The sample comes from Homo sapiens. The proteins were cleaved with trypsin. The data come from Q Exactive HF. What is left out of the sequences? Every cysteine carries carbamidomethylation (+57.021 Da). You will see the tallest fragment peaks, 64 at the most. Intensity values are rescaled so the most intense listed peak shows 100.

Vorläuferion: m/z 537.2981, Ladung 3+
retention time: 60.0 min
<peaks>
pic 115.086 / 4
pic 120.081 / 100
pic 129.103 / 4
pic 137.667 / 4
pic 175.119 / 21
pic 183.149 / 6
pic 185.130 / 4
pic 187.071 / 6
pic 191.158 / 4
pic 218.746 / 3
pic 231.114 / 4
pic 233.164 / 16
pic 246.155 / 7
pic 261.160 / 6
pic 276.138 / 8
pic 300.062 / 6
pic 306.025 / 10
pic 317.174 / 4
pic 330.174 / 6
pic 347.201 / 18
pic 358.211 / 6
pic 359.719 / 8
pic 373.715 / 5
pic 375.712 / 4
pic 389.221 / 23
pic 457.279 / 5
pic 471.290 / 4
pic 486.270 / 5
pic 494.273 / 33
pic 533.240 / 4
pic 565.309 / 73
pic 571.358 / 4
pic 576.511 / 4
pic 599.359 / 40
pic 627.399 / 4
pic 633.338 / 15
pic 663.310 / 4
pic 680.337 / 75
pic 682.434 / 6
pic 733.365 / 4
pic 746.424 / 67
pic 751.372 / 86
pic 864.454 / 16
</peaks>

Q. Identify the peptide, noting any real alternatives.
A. M(+15.99)KLPIFIADAFTAR 99%

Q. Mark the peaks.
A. 120.081 [immonium F] | 175.119 [y1+] | 185.130 [internal IA] | 187.071 [internal AD] | 233.164 [internal IF-CO] | 246.155 [y2+] | 261.160 [internal IF] | 276.138 [b2+] | 330.174 [y3-NH3+] | 347.201 [y3+] | 358.211 [internal PIF] | 373.715 [b6++] | 389.221 [b3+] | 486.270 [b4+] | 494.273 [y4+] | 565.309 [y5+] | 599.359 [b5+] | 663.310 [y6-NH3+] | 680.337 [y6+] | 733.365 [y7-H2O+] | 746.424 [b6+] | 751.372 [y7+] | 864.454 [y8+]

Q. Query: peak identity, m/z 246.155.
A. For m/z 246.155, the assignment is y2+: the last 2 residues (AR), charge 1+.

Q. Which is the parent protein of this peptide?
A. Phenazine biosynthesis-like domain-containing protein (PBLD, P30039), residues 1 to 14.

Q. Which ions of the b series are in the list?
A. b2, b3, b4, b5 and b6.

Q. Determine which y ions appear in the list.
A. y1, y2, y3, y4, y5, y6, y7 and y8.